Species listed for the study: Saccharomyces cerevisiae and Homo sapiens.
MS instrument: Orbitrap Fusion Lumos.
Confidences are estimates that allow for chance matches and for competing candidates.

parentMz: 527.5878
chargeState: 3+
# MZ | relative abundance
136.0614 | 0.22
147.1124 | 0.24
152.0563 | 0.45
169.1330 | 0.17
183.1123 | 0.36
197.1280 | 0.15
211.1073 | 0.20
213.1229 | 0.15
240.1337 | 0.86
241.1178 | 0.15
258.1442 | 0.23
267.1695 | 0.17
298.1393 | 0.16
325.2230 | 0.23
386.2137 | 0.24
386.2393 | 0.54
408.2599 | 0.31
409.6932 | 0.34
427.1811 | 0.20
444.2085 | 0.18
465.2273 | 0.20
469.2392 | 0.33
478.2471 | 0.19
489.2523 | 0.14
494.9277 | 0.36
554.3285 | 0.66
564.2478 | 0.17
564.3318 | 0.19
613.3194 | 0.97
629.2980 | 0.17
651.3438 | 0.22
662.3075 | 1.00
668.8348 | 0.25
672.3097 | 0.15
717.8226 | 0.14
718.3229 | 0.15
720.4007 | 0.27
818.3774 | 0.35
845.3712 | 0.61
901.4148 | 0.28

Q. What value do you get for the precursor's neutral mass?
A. 1579.742 Da = 3 × (m/z − 1.00728).

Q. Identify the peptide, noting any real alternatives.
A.
- KEPVKT[Phospho]PS[Phospho]PAPAAK, 99%

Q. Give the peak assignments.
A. 662.31: y12++; 613.32: y12-H3PO4++; 240.13: b2-H2O; 554.33: y6; 386.24: y4; 494.93: prec-H3PO4+++; 818.38: y8; 409.69: y8++; 901.41: y9-H3PO4; 720.40: y8-H3PO4; 668.83: b13-H3PO4++; 147.11: y1; 325.22: internal-PVK; 258.14: b2; 465.23: b8-H3PO4++; 169.13: internal-PV-CO; 564.25: y10++; 241.12: b2-NH3; 197.13: internal-PV; 718.32: b13++ isotope; 717.82: b13++

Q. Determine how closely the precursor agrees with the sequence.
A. Calculated m/z: 527.5877; error: +0.2 ppm.

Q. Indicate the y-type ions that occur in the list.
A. y1, y4, y6, y8, y10 and y12.

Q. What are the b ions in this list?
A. b2 and b13.

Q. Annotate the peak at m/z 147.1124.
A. The identity of the m/z 147.1124 peak is y1: the last residue (K), charge 1+.